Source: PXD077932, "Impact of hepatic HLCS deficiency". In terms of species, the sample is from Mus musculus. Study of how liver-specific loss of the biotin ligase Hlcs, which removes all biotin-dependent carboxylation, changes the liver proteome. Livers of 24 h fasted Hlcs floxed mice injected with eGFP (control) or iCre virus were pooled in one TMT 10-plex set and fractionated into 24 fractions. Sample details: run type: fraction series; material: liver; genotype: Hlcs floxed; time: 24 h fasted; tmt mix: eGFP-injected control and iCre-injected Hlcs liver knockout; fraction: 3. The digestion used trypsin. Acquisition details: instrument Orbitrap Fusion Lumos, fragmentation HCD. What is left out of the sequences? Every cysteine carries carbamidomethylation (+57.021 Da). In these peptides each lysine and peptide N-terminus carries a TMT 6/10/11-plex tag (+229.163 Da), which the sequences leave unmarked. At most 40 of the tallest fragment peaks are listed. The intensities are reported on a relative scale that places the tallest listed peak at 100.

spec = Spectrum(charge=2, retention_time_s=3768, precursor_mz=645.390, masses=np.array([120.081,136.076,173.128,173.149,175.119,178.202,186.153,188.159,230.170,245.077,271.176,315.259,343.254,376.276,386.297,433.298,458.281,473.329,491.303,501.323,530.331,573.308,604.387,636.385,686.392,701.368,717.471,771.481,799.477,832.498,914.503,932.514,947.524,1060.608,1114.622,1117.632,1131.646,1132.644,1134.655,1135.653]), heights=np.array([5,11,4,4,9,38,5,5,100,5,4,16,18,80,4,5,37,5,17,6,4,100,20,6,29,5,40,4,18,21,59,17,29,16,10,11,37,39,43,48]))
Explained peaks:
  230.170 cleaved tag
  315.259 a1
  343.254 b1
  376.276 y1
  458.281 b2
  491.303 y2
  573.308 b3
  604.387 y3
  636.385 parent-18^2
  686.392 b4
  717.471 y4
  771.481 a5
  799.477 b5
  832.498 y5
  914.503 b6
  947.524 y6
Call: IDDILDK (probable, 85%) or IDDLIDK (unlikely, 10%)
Calculated monoisotopic mass: 1288.7644 Da | Explained intensity: 64% | Precursor neutral mass: 1288.765 Da | Order taken from the database: none